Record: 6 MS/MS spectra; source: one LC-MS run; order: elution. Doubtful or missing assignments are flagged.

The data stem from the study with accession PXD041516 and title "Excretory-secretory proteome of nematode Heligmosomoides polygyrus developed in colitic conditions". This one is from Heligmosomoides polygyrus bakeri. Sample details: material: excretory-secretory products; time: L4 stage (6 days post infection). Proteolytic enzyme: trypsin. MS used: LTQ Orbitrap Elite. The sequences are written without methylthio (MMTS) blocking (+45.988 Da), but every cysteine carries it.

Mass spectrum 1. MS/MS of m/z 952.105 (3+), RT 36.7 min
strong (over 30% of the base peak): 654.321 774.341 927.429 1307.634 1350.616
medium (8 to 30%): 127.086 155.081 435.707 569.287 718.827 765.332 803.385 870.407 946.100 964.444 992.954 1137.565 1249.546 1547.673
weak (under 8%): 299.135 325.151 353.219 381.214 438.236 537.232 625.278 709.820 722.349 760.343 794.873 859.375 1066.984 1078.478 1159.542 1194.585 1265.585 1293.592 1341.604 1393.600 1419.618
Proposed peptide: GPP(+15.99)GPDGKP(+15.99)GADGNP(+15.99)GQP(+15.99)GPIGPP(+15.99)GQNGER
Certainty: speculative
Neutral mass: 2853.293 Da
Fragment matches:
| m/z | ion |
|---|---|
| 654.321 | y13 2+ |
| 1307.634 | y13 |
| 927.429 | y9 |
| 774.341 | b17 2+ |
| 1350.616 | y28 2+ |
| 1547.673 | b17 |
| 803.385 | y16 2+ |
| 870.407 | y8 |
| 946.100 | precursor-H2O 3+ |
| 1249.546 | b14 |
| 964.444 | b21 2+ |
| 569.287 | y11 2+ |
| 127.086 | a2 |
| 765.332 | b17-H2O 2+ |
| 155.081 | b2 |
| 435.707 | y8 2+ |
| 992.954 | b22 2+ |
| 1137.565 | y11 |
| 299.135 | P(+15.99)GQ internal |
| 722.349 | b8 |
| 1159.542 | y24 2+ |
| 859.375 | b19 2+ |
| 1066.984 | y22 2+ |
| 381.214 | P(+15.99)GPI internal |
| 1194.585 | y12 |
| 438.236 | P(+15.99)GPIG internal |
| 794.873 | y16-NH3 2+ |
| 537.232 | b6 |
| 1265.585 | y26 2+ |
| 1419.618 | b16 |
| 1078.478 | b12 |
| 1341.604 | y28-H2O 2+ |
| 325.151 | b4 |
| 625.278 | b14 2+ |

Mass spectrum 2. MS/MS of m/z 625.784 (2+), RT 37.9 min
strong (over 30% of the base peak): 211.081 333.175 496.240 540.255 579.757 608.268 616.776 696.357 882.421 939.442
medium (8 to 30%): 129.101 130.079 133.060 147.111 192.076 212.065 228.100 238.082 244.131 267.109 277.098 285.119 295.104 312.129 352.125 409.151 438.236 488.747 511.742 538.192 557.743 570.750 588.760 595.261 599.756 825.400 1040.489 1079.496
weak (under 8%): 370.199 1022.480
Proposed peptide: GNGT(-18.01)GGESIYGEK
Certainty: tentative
Neutral mass: 1249.553 Da
Fragment matches:
| m/z | ion |
|---|---|
| 616.776 | precursor-H2O 2+ |
| 939.442 | y9 |
| 496.240 | y4 |
| 333.175 | y3 |
| 211.081 | b3-H2O |
| 540.255 | y11 2+ |
| 882.421 | y8 |
| 696.357 | y6 |
| 147.111 | y1 |
| 129.101 | y1-H2O |
| 352.125 | b5-NH3 |
| 295.104 | b4-NH3 |
| 825.400 | y7 |
| 212.065 | b3-NH3 |
| 588.760 | y12-NH3 2+ |
| 312.129 | b4 |
| 511.742 | y10 2+ |
| 1079.496 | y11 |
| 409.151 | b6-NH3 |
| 538.192 | b7-NH3 |
| 1022.480 | y10 |

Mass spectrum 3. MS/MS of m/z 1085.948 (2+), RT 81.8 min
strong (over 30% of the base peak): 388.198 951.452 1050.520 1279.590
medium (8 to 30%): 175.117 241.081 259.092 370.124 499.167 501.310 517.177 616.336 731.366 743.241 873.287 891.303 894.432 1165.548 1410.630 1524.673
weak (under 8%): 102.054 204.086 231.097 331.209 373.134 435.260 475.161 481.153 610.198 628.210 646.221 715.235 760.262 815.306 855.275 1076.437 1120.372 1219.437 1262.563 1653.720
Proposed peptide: EEEEENMNDVGYDDIGGVR selected as M+1
Certainty: firm
Modified residues: none | Calculated monoisotopic mass: 2168.8804 Da | Backbone bonds with an ion: 14 of 18 | Source protein: vesicle-fusing ATPase (HPBE_LOCUS7408, A0A3P7Z3S7) | Protein's organism: Heligmosomoides polygyrus | Neutral mass: 2169.881 Da (M+1 peak) | Order not fixed by the main ion series: I15-G16, G17-V18
Fragment matches:
| m/z | ion |
|---|---|
| 951.452 | y9 |
| 1279.590 | y12 |
| 1050.520 | y10 |
| 1165.548 | y11 |
| 259.092 | b2 |
| 1524.673 | y14 |
| 731.366 | y7 |
| 1410.630 | y13 |
| 241.081 | b2-H2O |
| 370.124 | b3-H2O |
| 894.432 | y8 |
| 501.310 | y5 |
| 616.336 | y6 |
| 175.117 | y1 |
| 499.167 | b4-H2O |
| 517.177 | b4 |
| 873.287 | b7-H2O |
| 891.303 | b7 |
| 743.241 | b6-NH3 |
| 646.221 | b5 |
| 1653.720 | y15 |
| 760.262 | b6 |
| 331.209 | y3 |
| 628.210 | b5-H2O |
| 1120.372 | b9 |
| 231.097 | a2 |
| 1076.437 | precursor-H2O 2+ |
| 1262.563 | y12-NH3 |
| 373.134 | EEN internal |
| 102.054 | a1 |
| 1219.437 | b10 |
| 475.161 | NMND internal |

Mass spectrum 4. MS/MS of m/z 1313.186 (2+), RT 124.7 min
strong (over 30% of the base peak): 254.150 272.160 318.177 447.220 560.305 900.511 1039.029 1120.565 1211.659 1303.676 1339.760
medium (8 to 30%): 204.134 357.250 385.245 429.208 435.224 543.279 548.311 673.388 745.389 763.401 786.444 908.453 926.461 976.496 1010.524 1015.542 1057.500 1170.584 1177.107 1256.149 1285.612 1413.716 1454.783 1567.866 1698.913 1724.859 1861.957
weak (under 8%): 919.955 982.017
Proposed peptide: LSAIYGGTYMLDKPVDNLIIENGK selected as M+1
Certainty: firm
Modified residues: none | Calculated monoisotopic mass: 2623.3567 Da | Backbone bonds with an ion: 20 of 23 | Source protein: Rab GDP dissociation inhibitor (HPBE_LOCUS9202, A0A183FNT2) | Protein's organism: Heligmosomoides polygyrus | Neutral mass: 2624.357 Da (M+1 peak) | Order not fixed by the main ion series: S2-A3, P14-V15, G23-K24
Fragment matches:
| m/z | ion |
|---|---|
| 1303.676 | precursor-H2O 2+ |
| 1211.659 | y11 |
| 560.305 | y5 |
| 447.220 | y4 |
| 1120.565 | y20 2+ |
| 318.177 | y3 |
| 1339.760 | y12 |
| 1039.029 | y19 2+ |
| 254.150 | b3-H2O |
| 900.511 | y8 |
| 272.160 | b3 |
| 357.250 | a4 |
| 1454.783 | y13 |
| 385.245 | b4 |
| 1567.866 | y14 |
| 1177.107 | y21 2+ |
| 673.388 | y6 |
| 1285.612 | b12 |
| 1057.500 | b10 |
| 429.208 | y4-H2O |
| 1015.542 | y9 |
| 976.496 | b18 2+ |
| 1010.524 | y18 2+ |
| 1698.913 | y15 |
| 1256.149 | y23 2+ |
| 908.453 | b9-H2O |
| 1724.859 | b16 |
| 1413.716 | b13 |
| 435.224 | SAIY internal |
| 745.389 | b8-H2O |
| 204.134 | y2 |
| 926.461 | b9 |
| 1170.584 | b11 |
| 763.401 | b8 |
| 548.311 | b5 |
| 1861.957 | y16 |
| 543.279 | y5-NH3 |
| 982.017 | y17 2+ |
| 919.955 | b17 2+ |

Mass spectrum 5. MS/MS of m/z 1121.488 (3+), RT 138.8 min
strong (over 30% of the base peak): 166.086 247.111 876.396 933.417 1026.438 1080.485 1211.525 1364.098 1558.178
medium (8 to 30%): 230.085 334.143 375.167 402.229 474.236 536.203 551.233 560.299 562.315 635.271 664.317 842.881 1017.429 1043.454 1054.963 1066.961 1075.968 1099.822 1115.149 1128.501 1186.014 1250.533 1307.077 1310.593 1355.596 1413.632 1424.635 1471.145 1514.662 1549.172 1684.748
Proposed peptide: VM(+15.99)SSDVNLEDFHGETPYNVMFGPDICGPTK selected as M+1
Certainty: firm
Modified residues: oxidation on M2 | Calculated monoisotopic mass: 3360.4447 Da | Backbone bonds with an ion: 19 of 29 | Source protein: Calreticulin (crt, Q0VJ74) | Protein's organism: Heligmosomoides polygyrus | Neutral mass: 3361.442 Da (M+1 peak) | Order not fixed by the main ion series: V1-M2, H12-T15, P16-Y17, P23-D24, C26-K30
Fragment matches:
| m/z | ion |
|---|---|
| 1558.178 | y28 2+ |
| 933.417 | y9 |
| 1080.485 | y10 |
| 1211.525 | y11 |
| 247.111 | b2 |
| 1364.098 | y24 2+ |
| 1026.438 | b18 2+ |
| 876.396 | y8 |
| 1413.632 | y25 2+ |
| 1075.968 | b19 2+ |
| 1099.822 | precursor-CH4SO 3+ |
| 536.203 | b5 |
| 1250.533 | y22 2+ |
| 1514.662 | y27 2+ |
| 1471.145 | y26 2+ |
| 1307.077 | y23 2+ |
| 551.233 | y5 |
| 1684.748 | y15 |
| 1310.593 | y12 |
| 664.317 | y6 |
| 1128.501 | y20 2+ |
| 334.143 | b3 |
| 842.881 | y15 2+ |
| 1549.172 | y28-H2O 2+ |
| 1186.014 | y21 2+ |
| 375.167 | PYN internal |
| 1054.963 | y19 2+ |
| 1424.635 | y13 |
| 1066.961 | b19-H2O 2+ |
| 1017.429 | b18-H2O 2+ |
| 1115.149 | precursor-H2O 3+ |
| 635.271 | b6 |
| 1355.596 | y24-NH3 2+ |
| 474.236 | PYNV internal |

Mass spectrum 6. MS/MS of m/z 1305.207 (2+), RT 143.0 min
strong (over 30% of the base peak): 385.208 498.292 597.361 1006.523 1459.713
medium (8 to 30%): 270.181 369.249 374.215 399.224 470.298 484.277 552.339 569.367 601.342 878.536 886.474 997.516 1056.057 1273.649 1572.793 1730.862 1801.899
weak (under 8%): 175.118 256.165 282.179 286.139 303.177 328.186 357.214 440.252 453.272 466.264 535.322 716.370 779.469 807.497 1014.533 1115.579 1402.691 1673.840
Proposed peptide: LDLGVVPLAGTIGEGTTQGLDNLAQR selected as M+1
Certainty: firm
Modified residues: none | Calculated monoisotopic mass: 2607.3868 Da | Backbone bonds with an ion: 18 of 25 | Source protein: Fructose-bisphosphate aldolase (HPBE_LOCUS19354, A0A3P8F538) | Protein's organism: Heligmosomoides polygyrus | Neutral mass: 2608.399 Da (M+1 peak) | Order not fixed by the main ion series: L1-G4, P7-L8, G15-T16, G19-L20, N22-L23
Fragment matches:
| m/z | ion |
|---|---|
| 1006.523 | y20 2+ |
| 498.292 | b5 |
| 597.361 | b6 |
| 1459.713 | y14 |
| 385.208 | DLGV internal |
| 1056.057 | y21 2+ |
| 1730.862 | y17 |
| 470.298 | a5 |
| 1273.649 | y12 |
| 399.224 | b4 |
| 601.342 | y5 |
| 569.367 | a6 |
| 886.474 | y8 |
| 1801.899 | y18 |
| 270.181 | LGV internal |
| 878.536 | b9 |
| 1572.793 | y15 |
| 374.215 | y3 |
| 369.249 | LGVV internal |
| 286.139 | DLG internal |
| 716.370 | y6 |
| 1115.579 | y10 |
| 1402.691 | y13 |
| 807.497 | b8 |
| 1014.533 | y9 |
| 303.177 | y2 |
| 175.118 | y1 |
| 440.252 | PLAGT internal |
| 1673.840 | y16 |
| 282.179 | PLA internal |
| 256.165 | GVV internal |